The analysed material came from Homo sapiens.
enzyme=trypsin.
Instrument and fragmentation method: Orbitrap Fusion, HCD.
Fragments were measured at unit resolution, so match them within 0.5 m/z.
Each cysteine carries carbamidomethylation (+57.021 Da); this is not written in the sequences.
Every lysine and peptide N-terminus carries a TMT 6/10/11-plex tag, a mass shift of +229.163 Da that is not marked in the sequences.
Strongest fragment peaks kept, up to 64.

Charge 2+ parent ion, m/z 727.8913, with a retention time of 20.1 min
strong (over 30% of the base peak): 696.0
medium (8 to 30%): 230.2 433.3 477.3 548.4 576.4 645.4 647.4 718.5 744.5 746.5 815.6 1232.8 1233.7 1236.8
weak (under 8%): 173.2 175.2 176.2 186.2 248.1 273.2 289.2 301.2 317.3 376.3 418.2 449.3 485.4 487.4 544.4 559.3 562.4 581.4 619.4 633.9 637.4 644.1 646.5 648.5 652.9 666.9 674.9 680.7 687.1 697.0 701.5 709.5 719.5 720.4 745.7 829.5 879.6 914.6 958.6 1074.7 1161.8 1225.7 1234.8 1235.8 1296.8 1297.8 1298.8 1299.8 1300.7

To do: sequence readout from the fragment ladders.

At charge 2+, a precursor m/z of 727.8913 gives a neutral mass of 1453.768 Da.

From the C-terminus, the y series, with water plus one proton (19.018) as its origin:
y1 376.3: +357.3 = K(+229.16)
y2 433.3: +57.0 = G
y3 562.4: +129.1 = E
y4 709.5: +147.1 = tentatively F, or M(+15.99)
y6 879.6: +170.1 = possibly A + V, or G + L/I
Last y -> MH+ (whole peptide): 575.2 = possibly C(+57.02) + W, after taking off the terminal +229.16

b series, N-terminal end first, starting from the mass of a proton (1.007):
b1 317.3: +316.3 = S with the terminal +229.16
b2 477.3: +160.0 = C(+57.02)
b3 576.4: +99.1 = V
b4 647.4: +71.0 = A
b5 746.5: +99.1 = V

Result: SCVAV[147.1]EGK, incomplete where a mass is shown.

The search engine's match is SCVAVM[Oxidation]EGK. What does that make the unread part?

147.1: M[Oxidation], 147.035 by calculation
Total: 1453.767 Da calculated, 1453.768 Da from the precursor.

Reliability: 99%
Annotation:
289.2	a1
317.3	b1
376.3	y1
433.3	y2
449.3	a2
477.3	b2
544.4	y3-H2O
548.4	a3
559.3	b3-NH3
562.4	y3
576.4	b3
619.4	a4
647.4	b4
648.5	b4 isotope
709.5	y4
746.5	b5
879.6	y6